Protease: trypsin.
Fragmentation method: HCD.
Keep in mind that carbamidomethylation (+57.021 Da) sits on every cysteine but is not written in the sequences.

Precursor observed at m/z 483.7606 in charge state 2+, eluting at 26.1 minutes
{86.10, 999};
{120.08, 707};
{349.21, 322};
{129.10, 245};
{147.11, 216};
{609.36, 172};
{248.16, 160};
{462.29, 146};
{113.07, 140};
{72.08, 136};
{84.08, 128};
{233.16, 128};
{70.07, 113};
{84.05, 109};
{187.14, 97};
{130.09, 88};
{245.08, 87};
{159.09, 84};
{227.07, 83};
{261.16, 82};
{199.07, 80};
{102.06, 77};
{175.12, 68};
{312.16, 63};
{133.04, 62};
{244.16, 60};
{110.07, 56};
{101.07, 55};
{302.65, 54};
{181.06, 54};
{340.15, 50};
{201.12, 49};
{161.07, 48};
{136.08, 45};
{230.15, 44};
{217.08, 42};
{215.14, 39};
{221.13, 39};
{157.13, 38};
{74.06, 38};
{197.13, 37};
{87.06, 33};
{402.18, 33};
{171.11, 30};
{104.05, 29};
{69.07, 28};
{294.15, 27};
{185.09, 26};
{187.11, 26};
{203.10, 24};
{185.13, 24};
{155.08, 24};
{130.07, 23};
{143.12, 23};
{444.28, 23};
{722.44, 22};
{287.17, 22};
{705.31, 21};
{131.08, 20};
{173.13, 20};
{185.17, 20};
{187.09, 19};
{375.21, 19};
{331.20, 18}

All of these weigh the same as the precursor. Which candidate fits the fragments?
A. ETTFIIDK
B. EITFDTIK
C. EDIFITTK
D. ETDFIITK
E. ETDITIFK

EDIFITTK, candidate C. Match counts for b and y ions: 1 for A, 1 for B, 7 for C, 2 for D and 1 for E.

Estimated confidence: very strong, 99%
Fragment ions: 147.11: y1 | 248.16: y2 | 349.21: y3 | 462.29: y4 | 609.36: y5 | 722.44: y6 | 245.08: b2 | 129.10: y1-H2O | 130.09: y1-NH3 | 230.15: y2-H2O | 331.20: y3-H2O | 444.28: y4-H2O | 227.07: b2-H2O | 340.15: b3-H2O | 102.06: a1 | 217.08: a2 | 185.09: int. TT-H2O | 187.14: int. IT-CO | 197.13: int. IT-H2O | 203.10: int. TT | 215.14: int. IT | 233.16: int. IF-CO | 261.16: int. IF | 74.06: T immonium | 84.05: E-H2O immonium | 84.08: K-NH3 immonium | 86.10: L/I immonium | 120.08: F immonium